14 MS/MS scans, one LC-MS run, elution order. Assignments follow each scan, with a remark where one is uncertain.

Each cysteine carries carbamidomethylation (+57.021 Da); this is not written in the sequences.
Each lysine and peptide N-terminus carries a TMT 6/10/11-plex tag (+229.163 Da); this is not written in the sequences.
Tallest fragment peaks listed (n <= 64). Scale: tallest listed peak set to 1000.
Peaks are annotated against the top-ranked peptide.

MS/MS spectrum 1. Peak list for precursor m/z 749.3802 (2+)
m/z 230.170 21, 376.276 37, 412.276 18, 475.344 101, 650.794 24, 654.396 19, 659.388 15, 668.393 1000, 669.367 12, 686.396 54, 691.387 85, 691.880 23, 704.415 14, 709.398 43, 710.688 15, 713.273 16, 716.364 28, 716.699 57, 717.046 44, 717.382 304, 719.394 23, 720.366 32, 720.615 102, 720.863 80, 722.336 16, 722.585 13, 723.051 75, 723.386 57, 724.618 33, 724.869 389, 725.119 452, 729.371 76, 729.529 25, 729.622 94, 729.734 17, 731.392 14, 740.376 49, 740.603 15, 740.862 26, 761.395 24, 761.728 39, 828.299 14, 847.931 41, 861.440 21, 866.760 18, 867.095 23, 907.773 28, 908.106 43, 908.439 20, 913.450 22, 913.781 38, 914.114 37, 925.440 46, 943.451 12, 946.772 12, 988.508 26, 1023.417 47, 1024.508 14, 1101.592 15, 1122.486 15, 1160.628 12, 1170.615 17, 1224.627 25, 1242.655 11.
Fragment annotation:
y1 +K: 376.28
y2 +V: 475.34
y4 +ND: 704.42
y6 +HM[+15.9949]: 988.51
y7 +I: 1101.59
b6: 1023.42
b7 +V: 1122.49
b2-H3PO4: 412.28
b6-H3PO4: 925.44
b7-H3PO4: 1024.51
p-CH4SO 2+: 717.38
p-H2O 2+: 740.38
p-NH3 2+: 740.86
intact tag: 230.17
Best hit: S[+79.9663]IHM[+15.9949]NDVK
Estimated confidence: good
Runners-up: -
Formula: C55[13C]8H107N14[15N]2O21PS | Calculated monoisotopic mass: 1496.7464 Da | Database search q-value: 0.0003 | Protein: Uncharacterized protein (PF3D7_0508900, Q8I414) | Measured neutral mass: 1496.746 Da

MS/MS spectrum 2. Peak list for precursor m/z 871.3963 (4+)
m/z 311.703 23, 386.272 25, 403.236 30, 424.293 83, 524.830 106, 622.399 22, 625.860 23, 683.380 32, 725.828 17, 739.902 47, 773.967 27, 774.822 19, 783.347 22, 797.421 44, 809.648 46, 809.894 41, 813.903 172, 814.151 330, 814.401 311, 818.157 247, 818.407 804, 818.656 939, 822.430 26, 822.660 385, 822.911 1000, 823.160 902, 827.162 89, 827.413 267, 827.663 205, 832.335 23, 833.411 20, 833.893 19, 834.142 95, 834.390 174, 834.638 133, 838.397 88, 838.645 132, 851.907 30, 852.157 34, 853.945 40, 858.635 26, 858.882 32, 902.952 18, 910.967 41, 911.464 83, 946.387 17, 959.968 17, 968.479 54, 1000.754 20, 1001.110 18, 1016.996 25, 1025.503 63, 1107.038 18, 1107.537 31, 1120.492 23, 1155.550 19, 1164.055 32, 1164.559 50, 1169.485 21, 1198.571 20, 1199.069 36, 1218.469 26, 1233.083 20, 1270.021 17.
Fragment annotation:
y3 2+ +NKK: 424.29
y5 2+ +SN: 524.83
y7 2+ +SD: 625.86
y9 2+ +NN: 739.90
y11 2+ +NN: 853.95
y12 2+ +N: 910.97
b1 +R: 386.27
b3 +VH: 622.40
b3 2+: 311.70
b5-H3PO4 2+: 403.24
b10-H3PO4 2+: 725.83
y12 2+ iso1: 911.46
Best hit: RVHS[+79.9663]NSS[+79.9663]NYNNNNNNNSDSNNKK
Estimated confidence: tentative
Runners-up: RVHS[+79.9663]NS[+79.9663]SNYNNNNNNNSDSNNKK [speculative]; RVHSNS[+79.9663]S[+79.9663]NYNNNNNNNSDSNNKK [speculative]
Protein: histone acetyltransferase (PF3D7_0823300, Q8IB67) | Measured neutral mass: 3481.556 Da

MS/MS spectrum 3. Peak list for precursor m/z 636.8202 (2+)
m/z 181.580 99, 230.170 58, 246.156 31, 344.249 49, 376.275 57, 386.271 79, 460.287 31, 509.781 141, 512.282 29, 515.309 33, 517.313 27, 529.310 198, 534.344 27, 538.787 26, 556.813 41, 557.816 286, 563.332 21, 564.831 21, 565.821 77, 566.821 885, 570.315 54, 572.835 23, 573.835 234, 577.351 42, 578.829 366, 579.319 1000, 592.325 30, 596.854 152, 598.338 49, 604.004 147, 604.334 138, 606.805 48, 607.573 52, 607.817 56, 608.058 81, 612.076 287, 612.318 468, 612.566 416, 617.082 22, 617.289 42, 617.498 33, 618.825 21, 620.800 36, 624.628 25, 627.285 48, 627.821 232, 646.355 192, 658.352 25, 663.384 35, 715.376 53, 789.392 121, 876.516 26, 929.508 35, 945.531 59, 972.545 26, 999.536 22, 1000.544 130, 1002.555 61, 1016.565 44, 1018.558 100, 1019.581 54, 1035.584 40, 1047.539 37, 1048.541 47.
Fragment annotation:
y2 +AR: 246.16
y4 +LT: 460.29
y5 +S[+79.9663]: 627.29
b1 +R: 386.27
b2 +M: 517.31
b3 +E: 646.36
y5-H3PO4: 529.31
y6-H3PO4: 658.35
y7-H3PO4: 789.39
b4-H3PO4: 715.38
b6-H3PO4: 929.51
b7-H3PO4: 1000.54
p-H2O 2+: 627.82
intact tag: 230.17
Best hit: RMES[+79.9663]LTAR
Estimated confidence: good
Runners-up: RMESLT[+79.9663]AR [speculative]
Formula: C46[13C]4H91N15[15N]O18PS | Calculated monoisotopic mass: 1271.6260 Da | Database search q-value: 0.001 | Protein: AP2 domain transcription factor AP2-I (PF3D7_1007700, Q8IJW6) | Measured neutral mass: 1271.626 Da

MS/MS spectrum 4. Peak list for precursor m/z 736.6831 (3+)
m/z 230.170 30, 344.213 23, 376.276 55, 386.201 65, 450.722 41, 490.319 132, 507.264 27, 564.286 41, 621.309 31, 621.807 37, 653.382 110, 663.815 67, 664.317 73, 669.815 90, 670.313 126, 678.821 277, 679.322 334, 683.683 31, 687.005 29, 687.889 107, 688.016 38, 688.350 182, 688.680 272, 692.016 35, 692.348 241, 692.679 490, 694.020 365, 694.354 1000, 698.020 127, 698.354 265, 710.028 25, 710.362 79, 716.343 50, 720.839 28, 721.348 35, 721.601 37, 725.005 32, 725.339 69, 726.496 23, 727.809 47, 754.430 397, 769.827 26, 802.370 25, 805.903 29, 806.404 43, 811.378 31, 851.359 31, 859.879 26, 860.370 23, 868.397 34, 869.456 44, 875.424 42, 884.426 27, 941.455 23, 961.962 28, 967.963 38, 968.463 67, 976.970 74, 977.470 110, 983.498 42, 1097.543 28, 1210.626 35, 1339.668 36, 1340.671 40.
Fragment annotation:
y1 +K: 376.28
y2 +N: 490.32
y3 +Y: 653.38
y4 +T: 754.43
y5 +D: 869.46
y6 +N: 983.50
y7 +N: 1097.54
y8 +L: 1210.63
y9 +E: 1339.67
y11 2+ +RD: 805.90
b1 +N: 344.21
b10 2+: 727.81
b5-H2O: 851.36
b5-H3PO4 2+: 386.20
b6-H3PO4 2+: 450.72
b7-H3PO4 2+: 507.26
b8-H3PO4 2+: 564.29
b9-H3PO4 2+: 621.31
b10-H3PO4 2+: 678.82
b11-NH3 2+: 769.83
intact tag: 230.17
b9-H3PO4 2+ iso1: 621.81
b10-H3PO4 2+ iso1: 679.32
y11 2+ iso1: 806.40
y9 iso1: 1340.67
Best hit: NSS[+79.9663]RDELNNDTYNK
Estimated confidence: tentative
Runners-up: NS[+79.9663]SRDELNNDTYNK [tentative]
Protein: U3 small nucleolar RNA-associated protein 12, putative (PF3D7_1448000, Q8IKZ5) | Measured neutral mass: 2207.027 Da

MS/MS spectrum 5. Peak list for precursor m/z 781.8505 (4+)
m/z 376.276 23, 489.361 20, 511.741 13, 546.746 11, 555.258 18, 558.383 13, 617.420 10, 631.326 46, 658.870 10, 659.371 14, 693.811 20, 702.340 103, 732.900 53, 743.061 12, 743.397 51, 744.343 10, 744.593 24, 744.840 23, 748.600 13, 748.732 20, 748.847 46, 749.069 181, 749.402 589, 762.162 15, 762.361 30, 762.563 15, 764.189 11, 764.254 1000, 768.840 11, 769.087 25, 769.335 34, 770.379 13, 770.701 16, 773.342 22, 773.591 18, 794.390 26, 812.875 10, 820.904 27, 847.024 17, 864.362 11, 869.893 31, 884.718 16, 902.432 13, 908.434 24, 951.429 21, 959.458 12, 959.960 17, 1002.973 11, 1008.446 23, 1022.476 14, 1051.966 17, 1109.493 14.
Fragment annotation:
y1 +K: 376.28
y2 +L: 489.36
y11 2+: 812.88
y12 2+ +N: 869.89
y13 2+ +Y: 951.43
y14 2+ +N: 1008.45
y15 2+ +S: 1051.97
b4: 631.33
b5 +Y: 794.39
b6 +N: 908.43
b7 +N: 1022.48
y3-H3PO4: 558.38
y12-H3PO4 2+: 820.90
y13-H3PO4 2+: 902.43
y14-H3PO4 2+: 959.46
y15-H3PO4 2+: 1002.97
y14-H3PO4 2+ iso1: 959.96
Best hit: DGTQYNNSNYNDNSHYTHNS[+79.9663]LK
Estimated confidence: fair
Runners-up: DGTQYNNSNYNDNS[+79.9663]HYTHNSLK [speculative]; DGTQYNNSNYNDNSHYT[+79.9663]HNSLK [speculative]
Protein: Putative E3 ubiquitin-protein ligase protein PFF1365c (PFF1365c, C6KTB7) | Measured neutral mass: 3123.373 Da

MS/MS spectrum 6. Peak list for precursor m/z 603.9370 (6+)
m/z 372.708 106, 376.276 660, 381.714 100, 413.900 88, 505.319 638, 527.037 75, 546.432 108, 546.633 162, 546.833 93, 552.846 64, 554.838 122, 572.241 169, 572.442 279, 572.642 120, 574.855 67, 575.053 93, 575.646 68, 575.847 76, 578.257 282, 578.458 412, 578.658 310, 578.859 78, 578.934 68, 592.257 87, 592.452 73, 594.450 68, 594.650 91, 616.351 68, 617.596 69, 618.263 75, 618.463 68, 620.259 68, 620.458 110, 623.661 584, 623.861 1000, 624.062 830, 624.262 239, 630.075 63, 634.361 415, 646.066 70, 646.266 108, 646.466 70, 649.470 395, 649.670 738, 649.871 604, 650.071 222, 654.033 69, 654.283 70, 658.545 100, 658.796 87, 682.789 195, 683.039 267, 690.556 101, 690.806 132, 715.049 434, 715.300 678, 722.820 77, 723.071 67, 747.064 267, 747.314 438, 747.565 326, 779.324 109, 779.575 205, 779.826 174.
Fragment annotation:
y1 +K: 376.28
y2 +E: 505.32
y3 +E: 634.36
y4 2+ +Q: 381.71
b6 3+: 413.90
y3-H2O: 616.35
y4-H2O 2+: 372.71
Best hit: RKHDEDQHS[+79.9663]EHS[+79.9663]HQDQDEQEEK
Estimated confidence: tentative
Runners-up: -
Measured neutral mass: 3617.578 Da

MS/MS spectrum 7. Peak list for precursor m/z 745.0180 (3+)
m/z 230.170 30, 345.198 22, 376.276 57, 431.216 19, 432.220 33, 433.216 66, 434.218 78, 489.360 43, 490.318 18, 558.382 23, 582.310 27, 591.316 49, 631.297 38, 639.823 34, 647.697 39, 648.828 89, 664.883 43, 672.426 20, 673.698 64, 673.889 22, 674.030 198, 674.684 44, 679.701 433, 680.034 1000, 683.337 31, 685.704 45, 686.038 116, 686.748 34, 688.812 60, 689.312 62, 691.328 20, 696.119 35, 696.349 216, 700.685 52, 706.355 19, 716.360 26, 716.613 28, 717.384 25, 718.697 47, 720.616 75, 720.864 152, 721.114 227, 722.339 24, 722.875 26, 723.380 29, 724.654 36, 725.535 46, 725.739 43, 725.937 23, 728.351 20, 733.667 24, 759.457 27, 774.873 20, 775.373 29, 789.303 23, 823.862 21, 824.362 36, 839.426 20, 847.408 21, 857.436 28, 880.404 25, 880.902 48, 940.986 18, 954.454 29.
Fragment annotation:
y1 +K: 376.28
y2 +L: 489.36
y5 +SNS[+79.9663]: 857.44
y8 2+ +KDD: 722.88
b4: 789.30
b6 2+ +KD: 631.30
b7 2+ +D: 688.81
y3-H3PO4: 558.38
y4-H3PO4: 672.43
y5-H3PO4: 759.46
y5-H2O: 839.43
y6-H2O: 954.45
y8-H3PO4 2+: 673.89
b4-H3PO4: 691.33
b6-H3PO4 2+: 582.31
b7-H3PO4 2+: 639.82
b8-H3PO4 2+: 683.34
b10-H3PO4 2+: 823.86
b11-H3PO4 2+: 880.40
intact tag: 230.17
b7 2+ iso1: 689.31
y8 2+ iso1: 723.38
b10-H3PO4 2+ iso1: 824.36
b11-H3PO4 2+ iso1: 880.90
Best hit: S[+79.9663]YNDKDDSNS[+79.9663]LK
Estimated confidence: good
Runners-up: -
Formula: C80[13C]12H150N19[15N]3O37P2 | Calculated monoisotopic mass: 2232.0321 Da | Protein: Rhoptry protein RHOP148 (PF3D7_1366400, A0A5K1K9G4) | Measured neutral mass: 2232.032 Da

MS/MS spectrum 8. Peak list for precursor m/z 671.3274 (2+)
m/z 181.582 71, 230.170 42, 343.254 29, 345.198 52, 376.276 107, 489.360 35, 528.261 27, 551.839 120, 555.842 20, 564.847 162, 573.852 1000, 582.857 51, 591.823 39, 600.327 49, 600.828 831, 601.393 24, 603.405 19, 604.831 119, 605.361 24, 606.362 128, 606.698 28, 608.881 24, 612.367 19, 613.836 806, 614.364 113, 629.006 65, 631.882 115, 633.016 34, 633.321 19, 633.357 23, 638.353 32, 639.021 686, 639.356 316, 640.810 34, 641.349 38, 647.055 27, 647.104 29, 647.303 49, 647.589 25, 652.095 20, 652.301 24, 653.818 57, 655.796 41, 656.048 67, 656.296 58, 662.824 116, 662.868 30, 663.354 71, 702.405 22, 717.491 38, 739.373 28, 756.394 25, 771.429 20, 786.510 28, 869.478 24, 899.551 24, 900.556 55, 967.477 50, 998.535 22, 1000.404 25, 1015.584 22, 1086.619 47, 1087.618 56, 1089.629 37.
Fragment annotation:
y1 +K: 376.28
b1 +I: 343.25
b4-H3PO4: 614.36
p-NH3 2+: 662.82
intact tag: 230.17
Best hit: ITS[+79.9663]TSS[+79.9663]K
Estimated confidence: speculative
Runners-up: ITS[+79.9663]TS[+79.9663]SK [speculative]; IT[+79.9663]STS[+79.9663]SK [speculative]; IT[+79.9663]STSS[+79.9663]K [speculative]
Measured neutral mass: 1340.640 Da

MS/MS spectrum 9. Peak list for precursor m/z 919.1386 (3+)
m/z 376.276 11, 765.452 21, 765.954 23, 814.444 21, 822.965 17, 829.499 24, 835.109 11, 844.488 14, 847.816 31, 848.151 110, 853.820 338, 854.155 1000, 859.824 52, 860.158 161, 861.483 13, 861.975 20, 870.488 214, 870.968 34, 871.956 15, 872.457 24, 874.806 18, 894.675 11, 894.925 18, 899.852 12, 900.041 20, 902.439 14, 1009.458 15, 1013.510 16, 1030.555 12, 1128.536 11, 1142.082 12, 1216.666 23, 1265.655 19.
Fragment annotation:
y1 +K: 376.28
y10 2+: 814.44
y11 2+ +D: 871.96
b5: 1013.51
b6 +D: 1128.54
y10-H3PO4 2+: 765.45
y11-H3PO4 2+: 822.97
b6-H3PO4: 1030.56
y10-H3PO4 2+ iso1: 765.95
y11 2+ iso1: 872.46
Best hit: SGS[+79.9663]KDDIKGGS[+79.9663]EEEIK
Estimated confidence: tentative
Runners-up: S[+79.9663]GSKDDIKGGS[+79.9663]EEEIK [speculative]
Measured neutral mass: 2754.394 Da

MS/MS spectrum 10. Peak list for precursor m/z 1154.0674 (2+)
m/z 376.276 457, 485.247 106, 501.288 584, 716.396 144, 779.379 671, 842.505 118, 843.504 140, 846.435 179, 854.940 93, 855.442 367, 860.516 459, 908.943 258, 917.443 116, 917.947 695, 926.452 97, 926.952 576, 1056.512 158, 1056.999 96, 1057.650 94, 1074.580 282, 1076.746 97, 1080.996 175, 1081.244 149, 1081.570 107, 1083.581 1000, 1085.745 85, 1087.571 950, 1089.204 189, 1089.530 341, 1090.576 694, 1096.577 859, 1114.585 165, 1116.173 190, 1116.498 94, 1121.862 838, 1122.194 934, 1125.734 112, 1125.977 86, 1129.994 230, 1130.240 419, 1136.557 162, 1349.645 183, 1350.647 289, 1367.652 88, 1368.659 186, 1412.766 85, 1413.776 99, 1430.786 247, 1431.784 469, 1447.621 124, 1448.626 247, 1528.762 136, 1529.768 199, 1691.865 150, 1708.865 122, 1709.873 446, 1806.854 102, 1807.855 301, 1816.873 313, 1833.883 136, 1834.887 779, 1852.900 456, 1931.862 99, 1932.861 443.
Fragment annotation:
y1 +K: 376.28
y5: 860.52
y11: 1528.76
y13 +YD: 1806.85
b3 +GVD: 501.29
b5 +YD: 779.38
b11: 1447.62
b15: 1931.86
y5-H2O: 842.51
y11-H3PO4: 1430.79
y13-H3PO4: 1708.87
y13-H3PO4 2+: 854.94
b11-H3PO4: 1349.65
b15-H3PO4: 1833.88
b15-H3PO4 2+: 917.44
b11-H3PO4 iso1: 1350.65
y11 iso1: 1529.77
Best hit: GVDYDTS[+79.9663]SVVDRVNDK
Estimated confidence: tentative
Runners-up: GVDYDTSS[+79.9663]VVDRVNDK [speculative]; GVDYDT[+79.9663]SSVVDRVNDK [speculative]
Protein: Rab-GAP TBC domain-containing protein (PF3D7_0323100, O97299) | Measured neutral mass: 2306.120 Da

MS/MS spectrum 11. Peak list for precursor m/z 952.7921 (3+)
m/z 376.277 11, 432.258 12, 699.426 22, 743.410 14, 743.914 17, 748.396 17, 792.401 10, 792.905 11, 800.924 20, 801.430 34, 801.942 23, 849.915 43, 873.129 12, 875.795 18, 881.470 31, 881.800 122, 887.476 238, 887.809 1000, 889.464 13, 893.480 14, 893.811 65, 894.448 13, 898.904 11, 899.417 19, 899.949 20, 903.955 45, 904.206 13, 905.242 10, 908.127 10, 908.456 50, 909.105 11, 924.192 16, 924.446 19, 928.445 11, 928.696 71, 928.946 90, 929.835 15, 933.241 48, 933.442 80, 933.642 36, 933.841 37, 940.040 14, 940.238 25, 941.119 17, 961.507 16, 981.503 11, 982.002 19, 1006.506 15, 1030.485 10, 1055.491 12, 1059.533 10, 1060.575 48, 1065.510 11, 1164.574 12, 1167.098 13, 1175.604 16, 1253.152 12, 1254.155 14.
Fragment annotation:
y4: 432.26
y7 +TTN: 748.40
y9 +NV: 961.51
y10 +V: 1060.58
y11 +D: 1175.60
y16 2+: 1030.49
b11 2+: 898.90
y16-H3PO4 2+: 981.50
b5-H3PO4: 699.43
b8-H3PO4: 1059.53
b10-H3PO4 2+: 792.40
b11-H3PO4 2+: 849.92
b10-H3PO4 2+ iso1: 792.91
y16-H3PO4 2+ iso1: 982.00
Best hit: VSTIS[+79.9663]ACEKS[+79.9663]DVNVTTNGISR
Estimated confidence: tentative
Runners-up: VS[+79.9663]TISACEKS[+79.9663]DVNVTTNGISR [speculative]; VST[+79.9663]ISACEKS[+79.9663]DVNVTTNGISR [speculative]
Protein: Uncharacterized protein (PF3D7_1435600, Q8ILA8) | Measured neutral mass: 2855.354 Da

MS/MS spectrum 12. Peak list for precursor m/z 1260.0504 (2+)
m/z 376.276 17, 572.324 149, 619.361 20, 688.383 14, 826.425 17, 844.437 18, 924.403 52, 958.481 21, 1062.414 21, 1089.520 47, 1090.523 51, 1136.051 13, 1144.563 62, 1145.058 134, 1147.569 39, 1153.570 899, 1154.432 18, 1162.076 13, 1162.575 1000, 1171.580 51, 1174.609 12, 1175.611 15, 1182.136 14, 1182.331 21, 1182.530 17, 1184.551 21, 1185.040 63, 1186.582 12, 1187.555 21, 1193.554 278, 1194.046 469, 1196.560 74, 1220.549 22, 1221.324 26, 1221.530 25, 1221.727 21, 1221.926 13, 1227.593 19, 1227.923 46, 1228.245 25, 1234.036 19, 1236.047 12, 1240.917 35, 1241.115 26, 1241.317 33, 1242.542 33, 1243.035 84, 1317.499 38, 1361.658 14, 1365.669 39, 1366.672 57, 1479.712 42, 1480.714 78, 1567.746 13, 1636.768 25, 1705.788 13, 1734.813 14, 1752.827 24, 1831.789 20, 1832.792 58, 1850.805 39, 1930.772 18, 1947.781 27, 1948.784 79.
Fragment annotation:
y1 +K: 376.28
y3 +NE: 619.36
y7: 1154.43
y8 +Y: 1317.50
y14: 1947.78
b3 +IND: 572.32
b6 +GTN: 844.44
b7 +N: 958.48
b8 +M: 1089.52
b10 +IY: 1365.67
b11 +N: 1479.71
y4-H3PO4: 688.38
b6-H2O: 826.43
b8 iso1: 1090.52
b10 iso1: 1366.67
Best hit: INDGTNNMIYNSS[+79.9663]S[+79.9663]NEK
Estimated confidence: tentative
Runners-up: INDGTNNMIYNS[+79.9663]SS[+79.9663]NEK [speculative]; INDGTNNMIYNS[+79.9663]S[+79.9663]SNEK [speculative]
Protein: histone deacetylase (PF3D7_1008000, Q8IJW3) | Measured neutral mass: 2518.086 Da

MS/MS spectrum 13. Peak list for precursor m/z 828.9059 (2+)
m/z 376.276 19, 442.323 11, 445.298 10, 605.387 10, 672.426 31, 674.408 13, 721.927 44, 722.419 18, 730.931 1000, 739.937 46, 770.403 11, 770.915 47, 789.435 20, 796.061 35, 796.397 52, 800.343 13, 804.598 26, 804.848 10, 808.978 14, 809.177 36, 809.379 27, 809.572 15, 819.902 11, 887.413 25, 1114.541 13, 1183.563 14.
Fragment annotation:
y1 +K: 376.28
y4 +NIS[+79.9663]: 770.40
b2 +VL: 442.32
b3 +Y: 605.39
b5 +S[+79.9663]D: 887.41
b7 +NI: 1114.54
y2-H3PO4: 445.30
y4-H3PO4: 672.43
b4-H3PO4: 674.41
b5-H3PO4: 789.44
b8-H3PO4: 1183.56
p-H2O 2+: 819.90
Best hit: VLYS[+79.9663]DNIS[+79.9663]K
Estimated confidence: good
Runners-up: -
Formula: C62[13C]8H117N13[15N]2O26P2 | Calculated monoisotopic mass: 1655.7979 Da | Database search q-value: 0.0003 | Protein: GYF domain-containing protein, putative (PF3D7_1312100, Q8IEK0) | Measured neutral mass: 1655.797 Da

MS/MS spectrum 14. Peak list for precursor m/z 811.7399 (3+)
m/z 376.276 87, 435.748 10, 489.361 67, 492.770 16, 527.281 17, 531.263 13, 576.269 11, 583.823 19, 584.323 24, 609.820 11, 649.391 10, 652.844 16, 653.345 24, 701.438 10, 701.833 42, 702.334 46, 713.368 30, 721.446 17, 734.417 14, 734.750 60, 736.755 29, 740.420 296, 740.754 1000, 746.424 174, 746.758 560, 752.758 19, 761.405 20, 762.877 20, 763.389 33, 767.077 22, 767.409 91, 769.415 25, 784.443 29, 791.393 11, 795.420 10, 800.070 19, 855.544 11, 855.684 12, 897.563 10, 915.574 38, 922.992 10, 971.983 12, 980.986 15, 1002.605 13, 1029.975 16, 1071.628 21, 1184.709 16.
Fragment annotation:
y1 +K: 376.28
y2 +I: 489.36
y5 2+ +DEH: 435.75
y6 2+ +N: 492.77
y7 2+ +S[+79.9663]: 576.27
b5: 701.44
b7 +TL: 915.57
b8 +S: 1002.61
y7-H3PO4 2+: 527.28
y8-H3PO4 2+: 583.82
b7-H2O: 897.56
b9-H3PO4: 1071.63
b10-H3PO4: 1184.71
y8-H3PO4 2+ iso1: 584.32
Best hit: SGILTTLSS[+79.9663]LS[+79.9663]NDEHIK
Estimated confidence: good
Runners-up: -
Formula: C93[13C]8H173N23[15N]2O39P2 | Calculated monoisotopic mass: 2432.2007 Da | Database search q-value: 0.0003 | Protein: Uncharacterized protein (PF3D7_1451200, Q8IKW4) | Measured neutral mass: 2432.198 Da

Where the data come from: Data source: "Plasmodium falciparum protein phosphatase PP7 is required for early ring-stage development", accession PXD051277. The sample analysed here came from Plasmodium falciparum 3D7. Sample details: strain: 3D7 DiCre PP7-HA:loxP; material: schizonts (saponin-lysed parasite pellet); medium: RPMI 1640 with Albumax II in human erythrocytes; extract: SMOAC phosphopeptide enrichment, basic reversed-phase fractionation; tmt channels: vehicle (DMSO) vs rapamycin-induced PP7 disruption, 5 each; fraction: fraction 4. For digestion, trypsin was used. Instrument = Orbitrap Eclipse; fragmentation = CID.